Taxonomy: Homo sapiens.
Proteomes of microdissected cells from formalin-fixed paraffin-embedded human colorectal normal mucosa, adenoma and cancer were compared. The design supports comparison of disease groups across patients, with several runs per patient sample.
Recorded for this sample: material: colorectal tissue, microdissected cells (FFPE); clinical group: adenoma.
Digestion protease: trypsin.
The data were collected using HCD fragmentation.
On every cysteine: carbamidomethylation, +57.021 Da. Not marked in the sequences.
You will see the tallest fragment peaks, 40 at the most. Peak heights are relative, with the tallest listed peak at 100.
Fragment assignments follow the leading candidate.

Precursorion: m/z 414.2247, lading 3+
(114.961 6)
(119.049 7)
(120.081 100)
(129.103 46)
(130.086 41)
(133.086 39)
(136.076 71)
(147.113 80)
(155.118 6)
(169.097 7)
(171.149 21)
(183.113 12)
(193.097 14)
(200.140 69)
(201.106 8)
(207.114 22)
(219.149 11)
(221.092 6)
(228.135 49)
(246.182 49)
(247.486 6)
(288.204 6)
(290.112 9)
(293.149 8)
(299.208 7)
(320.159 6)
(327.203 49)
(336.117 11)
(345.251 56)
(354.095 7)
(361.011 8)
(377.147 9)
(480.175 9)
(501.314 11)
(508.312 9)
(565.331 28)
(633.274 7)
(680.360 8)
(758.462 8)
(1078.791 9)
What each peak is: 120.081 Imm-F; 129.103 y1-H2O; 130.086 y1-NH3; 136.076 Imm-Y; 147.113 y1; 193.097 internal GY-CO; 200.140 a2; 221.092 internal GY; 228.135 b2; 246.182 y2; 299.208 a3; 320.159 internal GYV; 327.203 b3; 336.117 internal DGY; 345.251 y3; 508.312 y4; 565.331 y5; 680.360 y6
Proposed peptides: {"NLVFSDGYVVK": "almost certain, 99%"}
PTMs: none; Calculated mass: 1239.6499 Da; Precursor error: +1.9 ppm; Intensity explained: 75%; Cleavages seen: 8 of 10; Organism: Homo sapiens; Order not shown by the fragments: N1-L2, F4-S5